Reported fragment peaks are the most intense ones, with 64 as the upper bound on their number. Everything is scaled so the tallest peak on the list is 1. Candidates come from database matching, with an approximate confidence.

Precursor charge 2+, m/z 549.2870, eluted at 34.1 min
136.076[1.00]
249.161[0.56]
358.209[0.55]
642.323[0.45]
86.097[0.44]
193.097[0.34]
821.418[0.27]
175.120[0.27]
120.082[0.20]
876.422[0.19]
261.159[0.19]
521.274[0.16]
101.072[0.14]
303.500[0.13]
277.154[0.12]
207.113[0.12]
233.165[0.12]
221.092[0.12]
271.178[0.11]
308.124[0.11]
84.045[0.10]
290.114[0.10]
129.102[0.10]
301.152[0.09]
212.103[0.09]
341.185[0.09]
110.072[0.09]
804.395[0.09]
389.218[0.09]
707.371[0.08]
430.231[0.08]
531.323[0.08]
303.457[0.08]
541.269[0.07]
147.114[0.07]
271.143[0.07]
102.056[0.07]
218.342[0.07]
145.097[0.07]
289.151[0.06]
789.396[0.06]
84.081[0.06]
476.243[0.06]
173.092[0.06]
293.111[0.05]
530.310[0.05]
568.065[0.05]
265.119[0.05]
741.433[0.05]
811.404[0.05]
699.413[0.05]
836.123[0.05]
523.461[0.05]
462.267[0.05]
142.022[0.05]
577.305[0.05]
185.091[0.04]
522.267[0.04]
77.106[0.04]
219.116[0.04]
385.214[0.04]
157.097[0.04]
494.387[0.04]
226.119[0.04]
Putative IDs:
1) YLNSVYPNK (99%)
Mods: none; Chemical formula: C51H76N12O15; Calculated mass: 1096.5553 Da; Mass error: +3.8 ppm; Share of listed intensity explained: 48%; Order not fixed by the main ion series: Y1-L2, S4-V5
Peak labels:
ion	m/z
K-NH3 immonium	84.081
L/I immonium	86.097
y1-H2O	129.102
Y immonium	136.076
y1	147.114
int PN	212.103
a2	249.161
y2	261.159
b2	277.154
int NSV	301.152
y3-NH3	341.185
y3	358.209
y4	521.274
b5	577.305
y6	707.371
y7-NH3	804.395
y7	821.418

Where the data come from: Sample: Drosophila melanogaster. Recorded for this sample: material: cultured cells; medium: Schneider's Drosophila medium; time: 48 h. Digestion was done with trypsin. Fragmentation by HCD; spectra measured on Q Exactive HF.